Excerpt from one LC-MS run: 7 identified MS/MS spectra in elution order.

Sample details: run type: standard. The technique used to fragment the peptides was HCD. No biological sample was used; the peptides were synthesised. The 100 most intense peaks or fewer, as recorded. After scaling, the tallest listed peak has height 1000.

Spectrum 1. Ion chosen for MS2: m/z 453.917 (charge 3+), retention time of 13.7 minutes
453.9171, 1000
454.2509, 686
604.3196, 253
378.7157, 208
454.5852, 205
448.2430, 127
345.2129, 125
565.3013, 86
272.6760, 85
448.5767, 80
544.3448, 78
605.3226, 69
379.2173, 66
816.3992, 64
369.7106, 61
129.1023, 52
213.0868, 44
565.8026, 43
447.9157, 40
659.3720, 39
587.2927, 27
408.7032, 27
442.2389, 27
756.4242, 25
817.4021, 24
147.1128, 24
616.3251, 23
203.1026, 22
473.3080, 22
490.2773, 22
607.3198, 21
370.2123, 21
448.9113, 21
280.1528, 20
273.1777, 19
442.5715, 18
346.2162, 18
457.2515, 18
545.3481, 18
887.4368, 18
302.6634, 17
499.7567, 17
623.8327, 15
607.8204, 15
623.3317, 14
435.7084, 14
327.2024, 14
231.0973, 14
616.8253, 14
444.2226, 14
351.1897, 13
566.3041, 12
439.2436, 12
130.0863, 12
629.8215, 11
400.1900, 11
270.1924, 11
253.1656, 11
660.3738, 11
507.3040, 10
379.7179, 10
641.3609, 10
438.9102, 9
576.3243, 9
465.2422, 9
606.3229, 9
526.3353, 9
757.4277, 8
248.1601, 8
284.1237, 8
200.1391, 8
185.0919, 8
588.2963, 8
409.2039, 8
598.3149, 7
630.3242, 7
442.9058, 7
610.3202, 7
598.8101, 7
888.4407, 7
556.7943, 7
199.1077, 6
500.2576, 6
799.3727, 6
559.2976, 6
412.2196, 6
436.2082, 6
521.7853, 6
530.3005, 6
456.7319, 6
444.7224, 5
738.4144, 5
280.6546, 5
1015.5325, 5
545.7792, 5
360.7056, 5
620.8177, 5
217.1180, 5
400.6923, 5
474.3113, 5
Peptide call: LRYGNPDAKPTK, 99%
PTMs: none
Calculated mass: 1358.7306 Da
Fragment matches: 129.10 y1-H2O, 130.09 y1-NH3, 147.11 y1, 185.09 int(PD-CO), 199.11 int(PT), 200.14 int(AK), 213.09 int(PD), 248.16 y2, 253.17 b2-NH3, 270.19 b2, 272.68 y5 2+, 273.18 y5 2+ isotope, 284.12 int(PDA), 302.66 b5 2+, 327.20 y3-H2O, 345.21 y3, 346.22 y3 isotope, 351.19 b6 2+, 369.71 y7-H2O 2+, 370.21 y7-H2O 2+ isotope, 378.72 y7 2+, 379.22 y7 2+ isotope, 379.72 y7 2+ 2nd isotope, 400.19 b7-NH3 2+, 400.69 b7-NH3 2+ isotope, 408.70 b7 2+, 409.20 b7 2+ isotope, 412.22 int(PDAK), 435.71 b8-NH3 2+, 436.21 b8-NH3 2+ isotope, 444.22 b8 2+, 444.72 b8 2+ isotope, 447.92 parent-H2O 3+, 448.24 parent-NH3 3+, 448.58 parent-NH3 3+ isotope, 448.91 parent-NH3 3+ 2nd isotope, 453.92 parent 3+, 454.25 parent 3+ isotope, 454.59 parent 3+ 2nd isotope, 473.31 y4, 474.31 y4 isotope, 490.28 b4, 499.76 b9-NH3 2+, 500.26 b9-NH3 2+ isotope, 526.34 y5-H2O, 544.34 y5, 545.35 y5 isotope, 545.78 y10 2+, 556.79 b10 2+, 576.32 a5, 587.29 b5-NH3, 588.30 b5-NH3 isotope, 598.31 b11-H2O 2+, 604.32 b5, 605.32 b5 isotope, 606.32 b5 2nd isotope, 607.32 b11 2+, 607.82 b11 2+ isotope, 610.32 int(PDAKPT), 623.83 y11 2+, 641.36 y6-H2O, 659.37 y6, 660.37 y6 isotope, 738.41 y7-H2O, 756.42 y7, 757.43 y7 isotope, 799.37 b7-NH3, 816.40 b7, 817.40 b7 isotope, 887.44 b8, 888.44 b8 isotope, 1015.53 b9

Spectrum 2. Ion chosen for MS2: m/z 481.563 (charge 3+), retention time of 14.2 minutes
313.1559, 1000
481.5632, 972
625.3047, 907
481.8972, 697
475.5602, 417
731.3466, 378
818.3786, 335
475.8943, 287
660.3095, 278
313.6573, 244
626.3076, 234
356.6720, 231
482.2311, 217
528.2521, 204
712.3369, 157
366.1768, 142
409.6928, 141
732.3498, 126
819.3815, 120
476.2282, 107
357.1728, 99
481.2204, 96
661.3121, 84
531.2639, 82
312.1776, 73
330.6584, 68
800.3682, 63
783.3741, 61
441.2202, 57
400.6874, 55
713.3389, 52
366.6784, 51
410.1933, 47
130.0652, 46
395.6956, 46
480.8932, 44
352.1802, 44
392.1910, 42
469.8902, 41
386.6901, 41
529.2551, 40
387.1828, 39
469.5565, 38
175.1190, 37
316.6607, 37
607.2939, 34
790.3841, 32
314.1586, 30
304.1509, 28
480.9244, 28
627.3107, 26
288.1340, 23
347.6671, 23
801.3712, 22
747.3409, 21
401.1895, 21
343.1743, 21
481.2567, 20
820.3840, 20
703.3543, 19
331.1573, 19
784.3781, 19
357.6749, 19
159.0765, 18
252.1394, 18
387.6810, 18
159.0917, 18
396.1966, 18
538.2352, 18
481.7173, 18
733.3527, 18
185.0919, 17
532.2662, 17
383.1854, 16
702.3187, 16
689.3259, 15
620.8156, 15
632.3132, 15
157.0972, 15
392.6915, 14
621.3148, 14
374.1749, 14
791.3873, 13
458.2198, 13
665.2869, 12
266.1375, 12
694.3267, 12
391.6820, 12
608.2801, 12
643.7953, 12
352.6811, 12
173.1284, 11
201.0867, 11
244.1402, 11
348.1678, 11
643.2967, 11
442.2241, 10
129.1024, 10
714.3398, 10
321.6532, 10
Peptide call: SRTWEASPSEHR, 99%
PTMs: none
Calculated mass: 1441.6698 Da
Fragment matches: 157.10 int(SP-CO), 159.08 int(AS), 159.09 immonium W, 175.12 y1, 185.09 int(SP), 201.09 int(EA), 244.14 b2, 266.14 b4 2+, 288.13 int(TW), 304.15 y5-H2O 2+, 312.18 y2, 313.16 y5 2+, 313.66 y5 2+ isotope, 314.16 y5 2+ 2nd isotope, 321.65 b5-H2O 2+, 330.66 b5 2+, 331.16 b5 2+ isotope, 347.67 y6-H2O 2+, 348.17 y6-H2O 2+ isotope, 356.67 y6 2+, 357.17 y6 2+ isotope, 357.67 y6 2+ 2nd isotope, 366.18 b6 2+, 366.68 b6 2+ isotope, 383.19 y7-H2O 2+, 392.19 y7 2+, 392.69 y7 2+ isotope, 400.69 b7-H2O 2+, 401.19 b7-H2O 2+ isotope, 409.69 b7 2+, 410.19 b7 2+ isotope, 441.22 y3, 442.22 y3 isotope, 458.22 b8 2+, 475.56 parent-H2O 3+, 475.89 parent-H2O 3+ isotope, 476.23 parent-H2O 3+ 2nd isotope, 481.56 parent 3+, 481.90 parent 3+ isotope, 482.23 parent 3+ 2nd isotope, 528.25 y4, 529.26 y4 isotope, 531.26 b4, 532.27 b4 isotope, 607.29 y5-H2O, 608.28 y5-NH3, 625.30 y5, 626.31 y5 isotope, 627.31 y5 2nd isotope, 632.31 a5, 660.31 b5, 661.31 b5 isotope, 694.33 y6-H2O, 703.35 a6, 712.34 y6, 713.34 y6 isotope, 714.34 y6 2nd isotope, 731.35 b6, 732.35 b6 isotope, 733.35 b6 2nd isotope, 783.37 y7, 784.38 y7 isotope, 790.38 a7, 791.39 a7 isotope, 800.37 b7-H2O, 801.37 b7-H2O isotope, 818.38 b7, 819.38 b7 isotope, 820.38 b7 2nd isotope

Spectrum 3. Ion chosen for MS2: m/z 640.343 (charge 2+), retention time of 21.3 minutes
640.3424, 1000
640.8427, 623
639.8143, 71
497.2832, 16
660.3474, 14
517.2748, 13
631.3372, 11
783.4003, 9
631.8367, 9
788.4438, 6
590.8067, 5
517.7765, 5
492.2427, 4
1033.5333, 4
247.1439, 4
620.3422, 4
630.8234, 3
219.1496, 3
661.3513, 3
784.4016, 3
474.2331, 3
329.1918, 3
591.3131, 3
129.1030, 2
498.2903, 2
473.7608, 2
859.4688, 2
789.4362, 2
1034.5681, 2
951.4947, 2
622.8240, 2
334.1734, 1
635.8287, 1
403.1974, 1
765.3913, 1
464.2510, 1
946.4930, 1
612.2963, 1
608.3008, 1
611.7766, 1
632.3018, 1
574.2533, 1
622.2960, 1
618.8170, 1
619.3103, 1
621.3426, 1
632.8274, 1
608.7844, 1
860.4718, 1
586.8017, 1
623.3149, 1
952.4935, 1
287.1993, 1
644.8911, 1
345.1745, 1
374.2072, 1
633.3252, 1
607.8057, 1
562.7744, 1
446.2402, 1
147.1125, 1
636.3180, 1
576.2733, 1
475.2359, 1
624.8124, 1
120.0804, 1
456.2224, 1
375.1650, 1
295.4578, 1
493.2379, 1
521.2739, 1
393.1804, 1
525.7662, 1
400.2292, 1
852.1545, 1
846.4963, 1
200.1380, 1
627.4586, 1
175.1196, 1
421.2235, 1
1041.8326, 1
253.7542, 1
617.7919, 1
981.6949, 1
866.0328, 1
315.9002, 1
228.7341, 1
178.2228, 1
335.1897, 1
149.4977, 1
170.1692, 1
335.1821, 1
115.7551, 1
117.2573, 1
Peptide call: VFSSAKYPAPGR, 99%
PTMs: none
Calculated mass: 1278.6721 Da
Fragment matches: 120.08 immonium F, 175.12 y1, 200.14 int(AK), 219.15 a2, 247.14 b2, 329.19 y3, 334.17 b3, 400.23 y4, 403.20 b4-H2O, 464.25 a5, 473.76 y9 2+, 474.23 b5-H2O, 475.24 b5-H2O isotope, 492.24 b5, 497.28 y5, 498.29 y5 isotope, 517.27 y10 2+, 517.78 y10 2+ isotope, 590.81 y11 2+, 591.31 y11 2+ isotope, 620.34 b6, 621.34 b6 isotope, 631.34 parent-H2O 2+, 631.84 parent-H2O 2+ isotope, 640.34 parent 2+, 640.84 parent 2+ isotope, 660.35 y6, 661.35 y6 isotope, 765.39 b7-H2O, 783.40 b7, 784.40 b7 isotope, 788.44 y7, 859.47 y8, 860.47 y8 isotope, 946.49 y9, 951.49 b9, 952.49 b9 isotope, 1033.53 y10

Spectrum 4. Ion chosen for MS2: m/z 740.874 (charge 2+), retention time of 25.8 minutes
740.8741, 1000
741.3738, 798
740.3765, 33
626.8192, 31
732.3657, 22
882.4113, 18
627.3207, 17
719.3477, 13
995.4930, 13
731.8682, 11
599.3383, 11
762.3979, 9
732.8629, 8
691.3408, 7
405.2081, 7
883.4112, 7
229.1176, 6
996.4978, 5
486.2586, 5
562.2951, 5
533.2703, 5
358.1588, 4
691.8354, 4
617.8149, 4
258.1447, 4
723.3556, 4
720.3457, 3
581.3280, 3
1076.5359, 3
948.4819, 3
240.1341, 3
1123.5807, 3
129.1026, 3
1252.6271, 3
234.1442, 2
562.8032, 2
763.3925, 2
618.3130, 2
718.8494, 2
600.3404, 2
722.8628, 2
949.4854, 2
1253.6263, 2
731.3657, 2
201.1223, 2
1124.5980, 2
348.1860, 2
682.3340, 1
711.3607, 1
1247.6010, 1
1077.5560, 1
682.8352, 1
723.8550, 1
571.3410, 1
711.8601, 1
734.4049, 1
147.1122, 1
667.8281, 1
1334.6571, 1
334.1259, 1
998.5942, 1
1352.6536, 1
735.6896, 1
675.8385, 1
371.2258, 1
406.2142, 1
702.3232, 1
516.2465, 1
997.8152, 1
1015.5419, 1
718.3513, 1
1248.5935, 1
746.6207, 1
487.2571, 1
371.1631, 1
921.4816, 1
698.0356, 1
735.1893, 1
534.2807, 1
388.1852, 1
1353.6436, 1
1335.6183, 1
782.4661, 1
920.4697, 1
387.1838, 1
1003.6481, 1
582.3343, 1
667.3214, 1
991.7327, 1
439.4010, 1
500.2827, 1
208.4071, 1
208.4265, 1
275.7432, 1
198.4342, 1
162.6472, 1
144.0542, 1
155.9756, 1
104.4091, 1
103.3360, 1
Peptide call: VEEKLYWQGNSK, 99%
PTMs: none
Calculated mass: 1479.7358 Da
Fragment matches: 129.10 y1-H2O, 147.11 y1, 201.12 a2, 229.12 b2, 234.14 y2, 240.13 int(EK-H2O), 258.14 int(EK), 348.19 y3, 358.16 b3, 371.23 int(EKL), 387.18 int(EEK), 388.19 y4-NH3, 405.21 y4, 406.21 y4 isotope, 486.26 b4, 487.26 b4 isotope, 516.25 y5-NH3, 533.27 y5, 562.30 y9 2+, 571.34 a5, 581.33 b5-H2O, 582.33 b5-H2O isotope, 599.34 b5, 600.34 b5 isotope, 617.81 y10-H2O 2+, 618.31 y10-H2O 2+ isotope, 626.82 y10 2+, 627.32 y10 2+ isotope, 667.83 b11 2+, 682.33 y11-H2O 2+, 682.84 y11-H2O 2+ isotope, 691.34 y11 2+, 702.32 y6-NH3, 719.35 y6, 720.35 y6 isotope, 731.87 parent-H2O 2+, 732.37 parent-NH3 2+, 732.86 parent-NH3 2+ isotope, 734.40 a6, 740.87 parent 2+, 741.37 parent 2+ isotope, 762.40 b6, 882.41 y7, 883.41 y7 isotope, 948.48 b7, 949.49 b7 isotope, 995.49 y8, 996.50 y8 isotope, 1076.54 b8, 1123.58 y9, 1247.60 b10, 1248.59 b10 isotope, 1252.63 y10, 1253.63 y10 isotope

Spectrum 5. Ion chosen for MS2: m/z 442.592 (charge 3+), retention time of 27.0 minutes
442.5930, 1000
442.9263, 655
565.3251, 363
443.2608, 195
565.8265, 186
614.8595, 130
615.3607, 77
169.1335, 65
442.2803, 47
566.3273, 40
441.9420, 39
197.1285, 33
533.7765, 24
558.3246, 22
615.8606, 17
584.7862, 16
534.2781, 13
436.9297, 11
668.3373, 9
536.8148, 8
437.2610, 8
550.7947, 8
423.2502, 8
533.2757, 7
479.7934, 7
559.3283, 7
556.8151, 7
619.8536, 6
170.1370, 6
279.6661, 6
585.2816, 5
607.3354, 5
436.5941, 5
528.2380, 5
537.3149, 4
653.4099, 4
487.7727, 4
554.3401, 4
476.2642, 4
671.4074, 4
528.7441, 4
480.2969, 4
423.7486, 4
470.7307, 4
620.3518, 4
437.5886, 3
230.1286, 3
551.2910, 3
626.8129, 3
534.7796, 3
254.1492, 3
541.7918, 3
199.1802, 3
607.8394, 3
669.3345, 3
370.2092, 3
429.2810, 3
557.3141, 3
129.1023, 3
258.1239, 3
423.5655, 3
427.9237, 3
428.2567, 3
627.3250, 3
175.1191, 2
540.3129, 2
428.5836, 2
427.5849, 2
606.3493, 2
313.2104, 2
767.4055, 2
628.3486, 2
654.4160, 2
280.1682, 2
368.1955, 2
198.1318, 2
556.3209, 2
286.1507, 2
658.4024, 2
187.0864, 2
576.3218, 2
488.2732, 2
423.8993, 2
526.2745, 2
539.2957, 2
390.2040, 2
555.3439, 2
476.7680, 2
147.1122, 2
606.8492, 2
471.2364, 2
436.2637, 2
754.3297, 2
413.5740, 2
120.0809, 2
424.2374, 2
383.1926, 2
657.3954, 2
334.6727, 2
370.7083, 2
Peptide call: PVGNLSIVRTNR, 90%
PTMs: none
Calculated mass: 1324.7575 Da
Fragment matches: 169.13 a2, 170.14 a2 isotope, 175.12 y1, 197.13 b2, 198.13 b2 isotope, 254.15 b3, 368.20 b4, 423.25 y7 2+, 423.75 y7 2+ isotope, 436.59 parent-H2O 3+, 442.59 parent 3+, 442.93 parent 3+ isotope, 443.26 parent 3+ 2nd isotope, 479.79 y8 2+, 480.30 y8 2+ isotope, 536.81 y9 2+, 537.31 y9 2+ isotope, 556.32 y10-H2O 2+, 556.82 y10-NH3 2+, 557.31 y10-NH3 2+ isotope, 565.33 y10 2+, 565.83 y10 2+ isotope, 566.33 y10 2+ 2nd isotope, 606.35 y11-NH3 2+, 606.85 y11-NH3 2+ isotope, 614.86 y11 2+, 615.36 y11 2+ isotope, 615.86 y11 2+ 2nd isotope, 628.35 y5-NH3

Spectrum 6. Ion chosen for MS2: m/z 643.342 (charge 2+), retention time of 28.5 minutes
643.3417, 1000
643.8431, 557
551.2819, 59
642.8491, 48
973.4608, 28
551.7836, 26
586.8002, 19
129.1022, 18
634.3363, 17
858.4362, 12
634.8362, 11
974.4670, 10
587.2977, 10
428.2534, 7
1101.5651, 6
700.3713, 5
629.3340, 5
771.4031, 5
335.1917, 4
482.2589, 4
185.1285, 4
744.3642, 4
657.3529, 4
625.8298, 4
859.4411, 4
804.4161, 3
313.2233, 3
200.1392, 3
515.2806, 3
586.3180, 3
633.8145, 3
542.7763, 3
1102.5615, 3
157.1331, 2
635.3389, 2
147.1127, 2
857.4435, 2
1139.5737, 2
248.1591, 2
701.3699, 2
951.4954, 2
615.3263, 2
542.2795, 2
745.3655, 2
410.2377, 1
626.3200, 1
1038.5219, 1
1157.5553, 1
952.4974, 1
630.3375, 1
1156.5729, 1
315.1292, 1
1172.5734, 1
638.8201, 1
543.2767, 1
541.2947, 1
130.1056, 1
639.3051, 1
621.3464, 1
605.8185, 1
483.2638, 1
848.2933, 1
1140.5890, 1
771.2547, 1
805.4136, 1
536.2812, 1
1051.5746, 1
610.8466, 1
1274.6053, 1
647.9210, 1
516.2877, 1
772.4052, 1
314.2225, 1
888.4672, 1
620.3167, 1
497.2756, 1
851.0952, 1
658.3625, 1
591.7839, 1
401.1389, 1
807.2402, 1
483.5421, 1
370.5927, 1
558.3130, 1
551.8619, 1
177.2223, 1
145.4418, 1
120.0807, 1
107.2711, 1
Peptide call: LAKDSAAFFSTK, 99%
PTMs: none
Calculated mass: 1284.6714 Da
Fragment matches: 120.08 immonium F, 129.10 y1-H2O, 130.11 y1-H2O isotope, 147.11 y1, 157.13 a2, 185.13 b2, 200.14 int(AK), 248.16 y2, 313.22 b3, 335.19 y3, 410.24 b4-H2O, 428.25 b4, 482.26 y4, 483.26 y4 isotope, 497.28 b5-H2O, 515.28 b5, 516.29 b5 isotope, 542.28 y10-H2O 2+, 542.78 y10-NH3 2+, 543.28 y10-NH3 2+ isotope, 551.28 y10 2+, 551.78 y10 2+ isotope, 586.32 b6, 586.80 y11 2+, 587.30 y11 2+ isotope, 629.33 y5, 630.34 y5 isotope, 634.34 parent-H2O 2+, 634.84 parent-H2O 2+ isotope, 635.34 parent-H2O 2+ 2nd isotope, 643.34 parent 2+, 643.84 parent 2+ isotope, 657.35 b7, 700.37 y6, 701.37 y6 isotope, 771.40 y7, 772.41 y7 isotope, 804.42 b8, 805.41 b8 isotope, 858.44 y8, 859.44 y8 isotope, 951.50 b9, 952.50 b9 isotope, 973.46 y9, 974.47 y9 isotope, 1038.52 b10, 1101.57 y10, 1102.56 y10 isotope, 1139.57 b11

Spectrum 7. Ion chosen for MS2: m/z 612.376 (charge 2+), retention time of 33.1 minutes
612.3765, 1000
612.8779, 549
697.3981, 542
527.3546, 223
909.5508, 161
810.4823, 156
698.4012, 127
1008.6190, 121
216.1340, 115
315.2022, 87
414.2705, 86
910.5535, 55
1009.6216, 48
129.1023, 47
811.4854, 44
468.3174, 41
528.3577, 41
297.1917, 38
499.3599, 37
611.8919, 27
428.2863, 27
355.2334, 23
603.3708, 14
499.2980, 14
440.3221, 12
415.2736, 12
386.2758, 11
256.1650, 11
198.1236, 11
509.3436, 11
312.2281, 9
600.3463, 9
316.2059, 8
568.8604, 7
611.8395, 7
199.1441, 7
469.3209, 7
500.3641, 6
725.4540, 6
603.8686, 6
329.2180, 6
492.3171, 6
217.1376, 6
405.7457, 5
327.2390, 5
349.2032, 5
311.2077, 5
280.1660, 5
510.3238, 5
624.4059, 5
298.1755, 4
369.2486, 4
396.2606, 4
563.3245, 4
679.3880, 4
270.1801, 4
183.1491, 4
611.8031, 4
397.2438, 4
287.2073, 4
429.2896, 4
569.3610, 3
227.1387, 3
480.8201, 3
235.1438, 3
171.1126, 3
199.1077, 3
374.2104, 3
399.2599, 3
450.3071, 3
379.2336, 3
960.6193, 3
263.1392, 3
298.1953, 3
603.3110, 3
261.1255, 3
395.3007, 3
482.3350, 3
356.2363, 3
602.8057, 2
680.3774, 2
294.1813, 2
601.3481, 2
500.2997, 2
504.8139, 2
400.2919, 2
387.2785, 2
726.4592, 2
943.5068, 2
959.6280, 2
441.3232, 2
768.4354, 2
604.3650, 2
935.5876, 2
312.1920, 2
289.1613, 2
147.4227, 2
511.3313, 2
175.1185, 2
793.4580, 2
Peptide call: SKVVLPTPLGGR, 99%
PTMs: none
Calculated mass: 1222.7398 Da
Fragment matches: 171.11 int(LG), 175.12 y1, 198.12 b2-H2O, 199.11 b2-NH3, 199.14 int(VV), 216.13 b2, 217.14 b2 isotope, 287.21 a3, 289.16 y3, 294.18 int(LPT-H2O), 297.19 b3-H2O, 298.18 b3-NH3, 298.20 b3-H2O isotope, 312.19 int(LPT), 312.23 int(VVL), 315.20 b3, 316.21 b3 isotope, 327.24 int(KVV), 349.20 y7 2+, 386.28 a4, 387.28 a4 isotope, 396.26 b4-H2O, 397.24 b4-NH3, 405.75 y8 2+, 414.27 b4, 415.27 b4 isotope, 440.32 int(KVVL), 441.32 int(KVVL) isotope, 499.30 y5, 499.36 a5, 500.30 y5 isotope, 500.36 a5 isotope, 504.81 y10 2+, 509.34 b5-H2O, 510.32 b5-NH3, 511.33 b5-NH3 isotope, 527.35 b5, 528.36 b5 isotope, 568.86 y11 2+, 569.36 y11 2+ isotope, 600.35 y6, 601.35 y6 isotope, 603.37 parent-H2O 2+, 603.87 parent-H2O 2+ isotope, 604.37 parent-H2O 2+ 2nd isotope, 612.38 parent 2+, 612.88 parent 2+ isotope, 624.41 b6, 679.39 y7-H2O, 680.38 y7-NH3, 697.40 y7, 698.40 y7 isotope, 725.45 b7, 726.46 b7 isotope, 793.46 y8-NH3, 810.48 y8, 811.49 y8 isotope, 909.55 y9, 910.55 y9 isotope, 935.59 b9, 1008.62 y10, 1009.62 y10 isotope